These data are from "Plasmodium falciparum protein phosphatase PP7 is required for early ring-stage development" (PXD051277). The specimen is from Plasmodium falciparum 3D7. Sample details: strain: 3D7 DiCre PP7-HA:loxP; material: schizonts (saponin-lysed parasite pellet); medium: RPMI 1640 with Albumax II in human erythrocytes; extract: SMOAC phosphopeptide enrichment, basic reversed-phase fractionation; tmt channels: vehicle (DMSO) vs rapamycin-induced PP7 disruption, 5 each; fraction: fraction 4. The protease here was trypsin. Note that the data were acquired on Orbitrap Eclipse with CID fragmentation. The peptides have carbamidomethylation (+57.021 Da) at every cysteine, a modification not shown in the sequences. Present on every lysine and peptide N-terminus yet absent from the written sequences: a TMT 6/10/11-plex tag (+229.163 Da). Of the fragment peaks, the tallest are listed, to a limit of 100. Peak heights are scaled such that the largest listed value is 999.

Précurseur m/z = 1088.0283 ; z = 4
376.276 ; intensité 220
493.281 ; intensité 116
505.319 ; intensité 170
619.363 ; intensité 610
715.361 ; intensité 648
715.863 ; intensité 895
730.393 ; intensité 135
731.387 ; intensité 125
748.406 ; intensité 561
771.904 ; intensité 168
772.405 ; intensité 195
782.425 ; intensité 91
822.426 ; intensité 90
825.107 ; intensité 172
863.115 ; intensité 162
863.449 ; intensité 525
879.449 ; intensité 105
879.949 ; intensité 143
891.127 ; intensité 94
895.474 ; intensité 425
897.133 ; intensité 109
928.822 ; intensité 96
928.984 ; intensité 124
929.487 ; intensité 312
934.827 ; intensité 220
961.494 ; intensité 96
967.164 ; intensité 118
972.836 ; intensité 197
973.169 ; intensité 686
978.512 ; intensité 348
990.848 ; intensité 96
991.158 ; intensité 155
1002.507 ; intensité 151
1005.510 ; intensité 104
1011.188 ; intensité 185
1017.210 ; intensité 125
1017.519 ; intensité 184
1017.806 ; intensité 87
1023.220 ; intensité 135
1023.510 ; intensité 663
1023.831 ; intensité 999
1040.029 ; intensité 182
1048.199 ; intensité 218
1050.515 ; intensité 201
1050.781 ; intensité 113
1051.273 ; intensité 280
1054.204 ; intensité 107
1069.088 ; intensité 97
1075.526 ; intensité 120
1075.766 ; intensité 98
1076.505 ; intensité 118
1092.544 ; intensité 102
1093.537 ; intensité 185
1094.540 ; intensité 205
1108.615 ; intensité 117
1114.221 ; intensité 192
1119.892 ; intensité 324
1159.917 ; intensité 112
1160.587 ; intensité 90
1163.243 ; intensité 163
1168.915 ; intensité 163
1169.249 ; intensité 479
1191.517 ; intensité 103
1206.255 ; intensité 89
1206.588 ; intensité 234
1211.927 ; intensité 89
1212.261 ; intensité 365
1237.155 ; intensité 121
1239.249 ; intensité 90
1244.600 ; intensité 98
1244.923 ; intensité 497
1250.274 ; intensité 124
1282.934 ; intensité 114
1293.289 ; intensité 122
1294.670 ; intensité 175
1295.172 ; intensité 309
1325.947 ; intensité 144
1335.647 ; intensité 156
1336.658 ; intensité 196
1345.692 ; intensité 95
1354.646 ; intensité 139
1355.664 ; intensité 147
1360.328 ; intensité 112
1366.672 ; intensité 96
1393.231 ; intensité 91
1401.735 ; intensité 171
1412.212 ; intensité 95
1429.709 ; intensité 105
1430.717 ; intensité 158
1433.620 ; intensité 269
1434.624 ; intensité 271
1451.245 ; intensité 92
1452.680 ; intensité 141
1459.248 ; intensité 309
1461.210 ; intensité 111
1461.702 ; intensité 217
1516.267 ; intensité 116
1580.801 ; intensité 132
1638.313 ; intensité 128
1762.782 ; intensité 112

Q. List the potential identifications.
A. VREIEESQNDITNVKEEDTIDNQDT(+79.97)FENEK - 99%

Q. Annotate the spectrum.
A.
376.276  y1
493.281  b6^2+
505.319  y2
619.363  y3
715.361  b10^2+
715.863  b10^2+ iso1
730.393  y4-18
748.406  y4
771.904  b11^2+
772.405  b11^2+ iso1
822.426  b12^2+
863.115  b18^3+
879.449  b13^2+
879.949  b13^2+ iso1
895.474  y5
928.984  b14^2+
972.836  b21^3+
978.512  y6-98
1093.537  y7-98
1094.540  y7-98 iso1
1191.517  y7
1335.647  y9-98
1336.658  y9-98 iso1
1429.709  b10
1430.717  b10 iso1
1433.620  y9
1434.624  y9 iso1
1762.782  y12

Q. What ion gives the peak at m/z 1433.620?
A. The identity of the m/z 1433.620 peak is y9: the last 9 residues (NQDTFENEK), charge 1+.

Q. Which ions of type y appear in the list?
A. y1, y2, y3, y4, y5, y7, y9 and y12.

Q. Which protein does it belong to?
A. Translation initiation factor eIF2B subunit epsilon (PF3D7_1213900, A0A144A0U7), residues 665 to 694.

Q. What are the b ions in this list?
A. b6, b10, b11, b12, b13, b14, b18 and b21.